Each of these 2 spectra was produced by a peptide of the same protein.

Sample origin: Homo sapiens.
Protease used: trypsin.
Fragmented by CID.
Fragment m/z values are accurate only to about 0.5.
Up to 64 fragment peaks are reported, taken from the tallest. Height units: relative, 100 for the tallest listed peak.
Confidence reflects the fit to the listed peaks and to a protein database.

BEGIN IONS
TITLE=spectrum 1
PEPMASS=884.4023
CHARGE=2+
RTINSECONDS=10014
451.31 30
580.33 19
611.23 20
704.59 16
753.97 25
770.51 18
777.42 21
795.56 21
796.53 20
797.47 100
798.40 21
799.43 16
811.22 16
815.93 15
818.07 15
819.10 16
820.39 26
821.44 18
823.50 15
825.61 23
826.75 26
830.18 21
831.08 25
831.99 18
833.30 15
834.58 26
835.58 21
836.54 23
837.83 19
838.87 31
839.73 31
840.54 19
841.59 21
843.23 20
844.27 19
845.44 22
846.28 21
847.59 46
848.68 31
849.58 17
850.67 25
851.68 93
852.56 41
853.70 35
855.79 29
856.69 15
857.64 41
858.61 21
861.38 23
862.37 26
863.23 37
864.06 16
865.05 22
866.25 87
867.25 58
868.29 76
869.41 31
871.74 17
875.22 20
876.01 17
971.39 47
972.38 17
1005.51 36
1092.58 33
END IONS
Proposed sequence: TC(cam)VADESHAGC(cam)EK(tmtpro)
P(correct): 99%
Peak identities: 797.47 y4; 971.39 b9; 1005.51 y6; 1092.58 y7; 451.31 y1; 753.97 y11++; 798.40 y4 isotope; 580.33 y2; 972.38 b9 isotope

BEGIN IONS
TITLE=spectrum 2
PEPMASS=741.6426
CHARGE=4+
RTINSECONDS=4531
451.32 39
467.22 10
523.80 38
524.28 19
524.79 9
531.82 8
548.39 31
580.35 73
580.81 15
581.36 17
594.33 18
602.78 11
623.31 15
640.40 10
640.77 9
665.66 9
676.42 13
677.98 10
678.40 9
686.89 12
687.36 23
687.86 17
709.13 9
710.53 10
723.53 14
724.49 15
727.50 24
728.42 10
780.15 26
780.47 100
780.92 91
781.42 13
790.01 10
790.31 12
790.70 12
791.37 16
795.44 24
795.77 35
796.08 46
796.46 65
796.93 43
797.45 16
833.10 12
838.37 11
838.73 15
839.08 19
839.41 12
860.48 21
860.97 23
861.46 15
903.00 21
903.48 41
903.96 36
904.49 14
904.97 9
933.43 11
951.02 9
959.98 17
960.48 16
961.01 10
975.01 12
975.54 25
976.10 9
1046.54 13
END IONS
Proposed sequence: HLVDEPQNLIK(tmtpro)QNC(cam)DQFEK(tmtpro)
P(correct): 99%
Peak identities: 580.35 y2; 796.46 b11++; 451.32 y1; 523.80 b9++; 727.50 y3; 903.00 y9++; 860.48 b12++; 594.33 b5; 1046.54 b9; 933.43 b8; 728.42 y3 isotope

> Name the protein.
Albumin (ALB, P02769, Bos taurus).

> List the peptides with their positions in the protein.
TCVADESHAGCEK (76-88), HLVDEPQNLIKQNCDQFEK (402-420).

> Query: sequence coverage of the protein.
Covered residues: 32/607 (5%).